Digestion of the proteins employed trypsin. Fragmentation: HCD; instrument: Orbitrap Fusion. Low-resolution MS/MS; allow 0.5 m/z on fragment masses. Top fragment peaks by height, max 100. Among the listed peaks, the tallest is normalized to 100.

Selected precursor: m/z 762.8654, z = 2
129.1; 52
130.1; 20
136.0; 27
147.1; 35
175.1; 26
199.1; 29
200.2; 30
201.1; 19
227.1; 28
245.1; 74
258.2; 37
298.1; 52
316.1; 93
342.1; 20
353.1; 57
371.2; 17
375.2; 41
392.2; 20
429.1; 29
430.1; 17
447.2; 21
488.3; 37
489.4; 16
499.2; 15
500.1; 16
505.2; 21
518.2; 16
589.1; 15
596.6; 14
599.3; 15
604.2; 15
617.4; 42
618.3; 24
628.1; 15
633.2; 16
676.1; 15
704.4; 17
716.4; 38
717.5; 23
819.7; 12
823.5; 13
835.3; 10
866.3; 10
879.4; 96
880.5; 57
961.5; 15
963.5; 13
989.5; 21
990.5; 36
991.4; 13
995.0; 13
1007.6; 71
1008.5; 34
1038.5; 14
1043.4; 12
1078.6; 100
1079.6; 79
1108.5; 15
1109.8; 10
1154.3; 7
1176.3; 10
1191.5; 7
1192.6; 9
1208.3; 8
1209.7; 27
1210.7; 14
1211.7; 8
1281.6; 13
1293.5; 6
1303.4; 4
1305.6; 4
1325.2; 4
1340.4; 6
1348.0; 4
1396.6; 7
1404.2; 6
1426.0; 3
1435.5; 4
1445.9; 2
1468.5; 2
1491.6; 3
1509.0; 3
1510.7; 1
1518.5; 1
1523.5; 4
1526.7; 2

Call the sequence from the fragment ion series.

Precursor m/z = 762.8654, charge = 2+, neutral mass = 1523.716 Da.

The y ladder begins at 19.018 (water plus a proton) and is read from the C-terminus:
y1 147.1: +128.1 = K/Q
y3 375.2: +228.1 = perhaps D + L/I, or E + V, or M + P, or N + N (order unknown)
y4 488.3: +113.1 = L/I
y5 617.4: +129.1 = E
y6 716.4: +99.0 = V
y7 879.4: +163.0 = Y
y8 1007.6: +128.2 = K/Q
y9 1078.6: +71.0 = A
y10 1209.7: +131.1 = M
Whole peptide (MH+) minus the last y ion: 315.0 = perhaps E + W (order unknown)

b series, reading in from the N-terminus, initial value a proton (1.007):
b2 245.1: +244.1 = perhaps D + E, or F + P, or L/I + M, or M(+15.99) + P (order unknown)
b3 316.1: +71.0 = A
b4 447.2: +131.1 = M
b5 518.2: +71.0 = A

The steps fix <244.1>AMA(K/Q)YVEL<228.1>(K/Q), where a mass stands for residues that they leave open. I and L are not distinguished.

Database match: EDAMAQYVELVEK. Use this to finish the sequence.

ED weighs 244.070, for the gap of 244.1.
VE weighs 228.111, for the gap of 228.1.
Its calculated mass is 1523.718 Da, and the precursor gives 1523.716.

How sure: confident
Peak identities:
- y1-H2O+, 129.1
- Imm-Y, 136.0
- y1+, 147.1
- b2-H2O+, 227.1
- b2+, 245.1
- b3-H2O+, 298.1
- b3+, 316.1
- y3+, 375.2
- b4-H2O+, 429.1
- b4+, 447.2
- y4+, 488.3
- y4+ M+1, 489.4
- b5-H2O+, 500.1
- b5+, 518.2
- y5-H2O+, 599.3
- y5+, 617.4
- b6-H2O+, 628.1
- y6+, 716.4
- y6+ M+1, 717.5
- y7+, 879.4
- y7+ M+1, 880.5
- y8-H2O+, 989.5
- y8-NH3+, 990.5
- y8-NH3+ M+1, 991.4
- y8+, 1007.6
- y8+ M+1, 1008.5
- y9+, 1078.6
- y9+ M+1, 1079.6
- y10-H2O+, 1191.5
- y10-NH3+, 1192.6
- y10+, 1209.7
- y10+ M+1, 1210.7